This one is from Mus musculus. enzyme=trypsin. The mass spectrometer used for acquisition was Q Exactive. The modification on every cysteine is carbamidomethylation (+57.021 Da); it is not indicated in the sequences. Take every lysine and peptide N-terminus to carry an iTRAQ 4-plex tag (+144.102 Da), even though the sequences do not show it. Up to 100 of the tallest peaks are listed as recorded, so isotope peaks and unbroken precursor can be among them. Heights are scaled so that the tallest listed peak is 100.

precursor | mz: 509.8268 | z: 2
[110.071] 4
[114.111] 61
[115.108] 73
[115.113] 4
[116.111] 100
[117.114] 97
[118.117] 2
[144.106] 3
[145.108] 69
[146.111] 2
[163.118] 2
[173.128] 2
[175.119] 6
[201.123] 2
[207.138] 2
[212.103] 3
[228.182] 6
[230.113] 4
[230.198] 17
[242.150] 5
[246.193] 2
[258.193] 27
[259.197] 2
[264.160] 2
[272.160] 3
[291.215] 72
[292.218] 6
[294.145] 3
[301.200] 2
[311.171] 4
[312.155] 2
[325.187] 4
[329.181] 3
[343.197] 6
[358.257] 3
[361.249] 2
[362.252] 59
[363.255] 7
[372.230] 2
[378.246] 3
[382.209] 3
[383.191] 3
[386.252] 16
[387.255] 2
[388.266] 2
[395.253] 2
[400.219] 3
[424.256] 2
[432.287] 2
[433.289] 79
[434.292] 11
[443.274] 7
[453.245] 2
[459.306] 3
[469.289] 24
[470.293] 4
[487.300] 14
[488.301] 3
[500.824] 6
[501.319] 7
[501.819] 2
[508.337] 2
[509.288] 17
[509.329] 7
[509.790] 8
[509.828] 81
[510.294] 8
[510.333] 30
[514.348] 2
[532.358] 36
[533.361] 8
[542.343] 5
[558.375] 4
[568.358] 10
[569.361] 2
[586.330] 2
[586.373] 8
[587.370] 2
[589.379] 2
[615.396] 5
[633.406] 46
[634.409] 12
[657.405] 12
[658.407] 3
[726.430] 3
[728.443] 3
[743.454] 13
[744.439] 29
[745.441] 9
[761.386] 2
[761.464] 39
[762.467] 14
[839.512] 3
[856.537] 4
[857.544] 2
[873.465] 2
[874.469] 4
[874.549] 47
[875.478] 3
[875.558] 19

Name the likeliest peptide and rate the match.
IQTVAAK, almost certain

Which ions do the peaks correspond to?
114.111 tag reporter | 115.108 tag reporter | 115.113 tag reporter | 116.111 tag reporter | 117.114 tag reporter | 118.117 tag reporter iso1 | 145.108 cleaved tag | 146.111 cleaved tag iso1 | 173.128 internal TV-CO | 201.123 internal TV | 212.103 internal QT-H2O | 230.113 internal QT | 230.198 a1 | 242.150 internal VAA | 258.193 b1 | 259.197 b1 iso1 | 272.160 internal TVA | 291.215 y1 | 292.218 y1 iso1 | 311.171 internal QTV-H2O | 329.181 internal QTV | 343.197 internal TVAA | 358.257 a2 | 362.252 y2 | 363.255 y2 iso1 | 372.230 y6-H2O 2+ | 386.252 b2 | 387.255 b2 iso1 | 400.219 internal QTVA | 433.289 y3 | 434.292 y3 iso1 | 459.306 a3 | 469.289 b3-H2O | 470.293 b3-H2O iso1 | 487.300 b3 | 488.301 b3 iso1 | 500.824 precursor-H2O 2+ | 501.319 precursor-NH3 2+ | 501.819 precursor-NH3 2+ iso1 | 509.828 precursor 2+ | 510.333 precursor 2+ iso1 | 514.348 y4-H2O | 532.358 y4 | 533.361 y4 iso1 | 558.375 a4 | 568.358 b4-H2O | 569.361 b4-H2O iso1 | 586.373 b4 | 615.396 y5-H2O | 633.406 y5 | 634.409 y5 iso1 | 657.405 b5 | 658.407 b5 iso1 | 728.443 b6 | 743.454 y6-H2O | 744.439 y6-NH3 | 745.441 y6-NH3 iso1 | 761.464 y6 | 762.467 y6 iso1

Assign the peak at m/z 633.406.
Peak m/z 633.406 -> y5: the last 5 residues (TVAAK), charge 1+.

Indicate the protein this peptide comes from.
Cullin-3 (Cul3, Q9JLV5), residues 674 to 680 (shared; other genes: 1).

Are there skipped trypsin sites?
The peptide contains none.